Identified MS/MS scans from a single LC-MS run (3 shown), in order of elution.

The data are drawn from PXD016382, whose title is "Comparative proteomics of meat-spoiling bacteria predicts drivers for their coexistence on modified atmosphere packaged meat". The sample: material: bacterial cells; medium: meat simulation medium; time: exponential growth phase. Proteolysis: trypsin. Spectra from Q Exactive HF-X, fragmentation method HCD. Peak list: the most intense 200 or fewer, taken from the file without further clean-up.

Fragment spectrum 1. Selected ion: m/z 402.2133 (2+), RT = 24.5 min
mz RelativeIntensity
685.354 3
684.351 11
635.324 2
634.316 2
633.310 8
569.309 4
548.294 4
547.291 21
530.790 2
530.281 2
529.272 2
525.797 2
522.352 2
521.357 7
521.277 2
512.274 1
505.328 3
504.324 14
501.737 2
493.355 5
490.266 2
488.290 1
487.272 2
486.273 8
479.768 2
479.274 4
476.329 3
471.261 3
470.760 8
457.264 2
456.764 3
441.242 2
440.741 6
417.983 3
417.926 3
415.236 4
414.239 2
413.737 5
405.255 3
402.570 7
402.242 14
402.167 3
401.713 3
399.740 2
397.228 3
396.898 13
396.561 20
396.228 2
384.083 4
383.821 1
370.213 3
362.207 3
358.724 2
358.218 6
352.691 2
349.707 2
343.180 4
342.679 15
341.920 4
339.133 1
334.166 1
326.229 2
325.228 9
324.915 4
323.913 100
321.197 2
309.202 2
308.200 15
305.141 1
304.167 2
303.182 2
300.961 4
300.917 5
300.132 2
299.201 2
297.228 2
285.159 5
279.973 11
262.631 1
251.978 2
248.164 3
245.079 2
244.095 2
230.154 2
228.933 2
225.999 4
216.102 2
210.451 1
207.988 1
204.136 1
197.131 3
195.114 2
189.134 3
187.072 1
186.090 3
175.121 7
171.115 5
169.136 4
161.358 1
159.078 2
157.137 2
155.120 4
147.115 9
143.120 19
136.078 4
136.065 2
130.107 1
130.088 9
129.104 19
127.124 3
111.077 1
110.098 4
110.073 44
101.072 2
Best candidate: GLM[+15.9949]AGPGGK (confidence 0.90)
Formula: C33H58N10O11S
Annotated peaks: 147.115 -> y(1) | 204.136 -> y(2) | 415.236 -> y(5) | 486.273 -> y(6) | 633.310 -> y(7) | 171.115 -> b(2) | 129.104 -> y(1)-H2O | 130.088 -> y(1)-NH3 | 569.309 -> y(7)-CH4SO | 143.120 -> a(2) | 370.213 -> precursor-CH4SO++ | 130.107 -> y(1)-H2O M+1 | 487.272 -> y(6) M+1 | 634.316 -> y(7) M+1

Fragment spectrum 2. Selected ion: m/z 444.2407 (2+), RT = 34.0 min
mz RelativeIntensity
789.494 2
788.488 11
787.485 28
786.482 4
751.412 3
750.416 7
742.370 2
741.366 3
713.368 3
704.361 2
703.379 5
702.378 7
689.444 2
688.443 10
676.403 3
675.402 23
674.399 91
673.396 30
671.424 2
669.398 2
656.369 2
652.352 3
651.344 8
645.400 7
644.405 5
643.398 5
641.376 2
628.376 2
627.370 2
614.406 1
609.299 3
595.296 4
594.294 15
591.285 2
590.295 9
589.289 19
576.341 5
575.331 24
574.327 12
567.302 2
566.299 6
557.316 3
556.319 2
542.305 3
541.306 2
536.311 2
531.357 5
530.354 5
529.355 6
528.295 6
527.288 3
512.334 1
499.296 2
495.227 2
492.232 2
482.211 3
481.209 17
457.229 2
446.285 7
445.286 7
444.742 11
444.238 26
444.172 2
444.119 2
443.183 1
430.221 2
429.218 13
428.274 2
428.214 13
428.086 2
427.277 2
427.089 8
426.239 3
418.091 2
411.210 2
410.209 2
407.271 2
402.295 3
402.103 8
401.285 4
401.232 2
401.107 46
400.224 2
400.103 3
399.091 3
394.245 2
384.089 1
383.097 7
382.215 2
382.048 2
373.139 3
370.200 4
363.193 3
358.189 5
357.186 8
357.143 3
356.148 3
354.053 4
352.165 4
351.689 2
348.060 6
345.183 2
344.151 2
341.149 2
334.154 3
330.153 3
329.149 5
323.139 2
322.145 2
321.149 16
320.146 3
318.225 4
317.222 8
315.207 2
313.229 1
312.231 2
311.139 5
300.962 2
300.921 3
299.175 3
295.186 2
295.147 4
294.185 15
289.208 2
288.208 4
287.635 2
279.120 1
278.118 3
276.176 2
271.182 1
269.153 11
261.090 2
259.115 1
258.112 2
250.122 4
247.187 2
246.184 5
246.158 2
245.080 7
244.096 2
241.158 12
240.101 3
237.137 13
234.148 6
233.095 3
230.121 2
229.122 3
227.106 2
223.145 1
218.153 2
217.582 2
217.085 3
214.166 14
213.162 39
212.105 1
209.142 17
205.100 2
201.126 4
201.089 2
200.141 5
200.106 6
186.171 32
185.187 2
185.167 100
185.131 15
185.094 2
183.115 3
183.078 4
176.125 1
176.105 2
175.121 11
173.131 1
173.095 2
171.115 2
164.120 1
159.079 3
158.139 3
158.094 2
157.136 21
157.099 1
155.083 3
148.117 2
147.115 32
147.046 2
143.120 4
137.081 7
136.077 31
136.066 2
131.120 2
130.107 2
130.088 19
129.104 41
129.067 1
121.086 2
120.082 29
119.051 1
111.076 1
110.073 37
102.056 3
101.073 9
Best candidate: HVDEIFK (confidence 0.99)
Formula: C41H62N10O12
Annotated peaks: 147.115 -> y(1) | 294.185 -> y(2) | 407.271 -> y(3) | 536.311 -> y(4) | 651.344 -> y(5) | 750.416 -> y(6) | 237.137 -> b(2) | 352.165 -> b(3) | 481.209 -> b(4) | 594.294 -> b(5) | 741.366 -> b(6) | 129.104 -> y(1)-H2O | 130.088 -> y(1)-NH3 | 276.176 -> y(2)-H2O | 334.154 -> b(3)-H2O | 209.142 -> a(2) | 566.299 -> a(5) | 713.368 -> a(6) | 444.238 -> precursor++ | 344.151 -> internal VDE | 102.056 -> immonium E | 110.073 -> immonium H | 120.082 -> immonium F | 111.076 -> immonium H M+1 | 121.086 -> immonium F M+1 | 130.107 -> y(1)-H2O M+1 | 148.117 -> y(1) M+1 | 295.186 -> y(2) M+1 | 444.742 -> precursor++ M+1 | 482.211 -> b(4) M+1 | 567.302 -> a(5) M+1 | 595.296 -> b(5) M+1 | 652.352 -> y(5) M+1 | 742.370 -> b(6) M+1 | 751.412 -> y(6) M+1
Looks chimeric with: VLVEQAVK/2 at m/z 443.28, with 213.162 -> b(2) | 246.184 -> y(2) | 312.231 -> b(3) | 317.222 -> y(3) | 574.327 -> y(5) | 673.396 -> y(6) | 786.482 -> y(7)

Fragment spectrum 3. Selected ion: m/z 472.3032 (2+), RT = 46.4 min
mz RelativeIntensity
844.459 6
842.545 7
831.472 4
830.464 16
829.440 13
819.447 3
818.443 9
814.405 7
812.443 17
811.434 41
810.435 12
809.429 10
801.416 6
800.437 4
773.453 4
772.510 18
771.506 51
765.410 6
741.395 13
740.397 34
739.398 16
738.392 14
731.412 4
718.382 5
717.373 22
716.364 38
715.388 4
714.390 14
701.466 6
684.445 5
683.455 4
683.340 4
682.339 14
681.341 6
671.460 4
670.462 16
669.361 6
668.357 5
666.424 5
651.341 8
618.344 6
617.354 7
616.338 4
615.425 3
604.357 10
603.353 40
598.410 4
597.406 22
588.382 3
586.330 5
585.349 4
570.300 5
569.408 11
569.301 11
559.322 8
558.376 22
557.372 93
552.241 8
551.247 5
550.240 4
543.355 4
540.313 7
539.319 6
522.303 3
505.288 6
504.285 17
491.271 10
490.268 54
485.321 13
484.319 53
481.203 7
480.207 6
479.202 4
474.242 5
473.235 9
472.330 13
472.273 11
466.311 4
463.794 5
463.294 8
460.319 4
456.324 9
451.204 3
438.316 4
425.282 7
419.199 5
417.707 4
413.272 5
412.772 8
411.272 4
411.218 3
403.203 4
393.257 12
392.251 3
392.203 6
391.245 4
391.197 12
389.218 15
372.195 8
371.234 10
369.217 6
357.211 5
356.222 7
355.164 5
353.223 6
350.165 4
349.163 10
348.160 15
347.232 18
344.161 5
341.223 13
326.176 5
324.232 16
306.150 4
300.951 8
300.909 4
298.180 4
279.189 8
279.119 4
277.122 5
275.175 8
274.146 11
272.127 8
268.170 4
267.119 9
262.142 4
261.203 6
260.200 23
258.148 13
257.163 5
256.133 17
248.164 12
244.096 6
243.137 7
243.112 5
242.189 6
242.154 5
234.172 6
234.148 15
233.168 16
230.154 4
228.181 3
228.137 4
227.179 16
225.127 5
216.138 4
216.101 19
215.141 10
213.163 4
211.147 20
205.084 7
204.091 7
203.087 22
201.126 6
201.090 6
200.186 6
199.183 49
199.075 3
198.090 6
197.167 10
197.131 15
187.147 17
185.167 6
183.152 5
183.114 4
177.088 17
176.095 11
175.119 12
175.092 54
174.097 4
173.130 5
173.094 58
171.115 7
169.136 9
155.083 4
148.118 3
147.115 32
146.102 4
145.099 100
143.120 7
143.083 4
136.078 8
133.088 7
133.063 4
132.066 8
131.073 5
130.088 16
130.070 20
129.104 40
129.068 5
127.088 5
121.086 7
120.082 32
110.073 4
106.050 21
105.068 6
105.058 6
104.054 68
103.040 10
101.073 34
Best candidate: TATLPLISK (confidence 0.99)
Formula: C43H78N10O13 | Protein: tRNA(Met) cytidine acetate ligase (tmcAL, A0AB35FXI6) | Location: 340-348
Annotated peaks: 147.115 -> y(1) | 234.148 -> y(2) | 347.232 -> y(3) | 460.319 -> y(4) | 557.372 -> y(5) | 279.189 -> y(5)++ | 670.462 -> y(6) | 771.506 -> y(7) | 842.545 -> y(8) | 173.094 -> b(2) | 274.146 -> b(3) | 129.104 -> y(1)-H2O | 130.088 -> y(1)-NH3 | 216.138 -> y(2)-H2O | 412.772 -> y(8)-H2O++ | 155.083 -> b(2)-H2O | 256.133 -> b(3)-H2O | 369.217 -> b(4)-H2O | 145.099 -> a(2) | 463.294 -> precursor-H2O++ | 324.232 -> internal LPL | 425.282 -> internal TLPL | 146.102 -> a(2) M+1 | 148.118 -> y(1) M+1 | 174.097 -> b(2) M+1 | 413.272 -> y(8)-H2O++ M+1 | 463.794 -> precursor-H2O++ M+1 | 558.376 -> y(5) M+1 | 671.460 -> y(6) M+1 | 772.510 -> y(7) M+1
Looks chimeric with: MAAEFMIK/2 at m/z 470.74, with 203.087 -> b(2) | 260.200 -> y(2) | 391.245 -> y(3) | 550.240 -> b(5) | 738.392 -> y(6) | 809.429 -> y(7)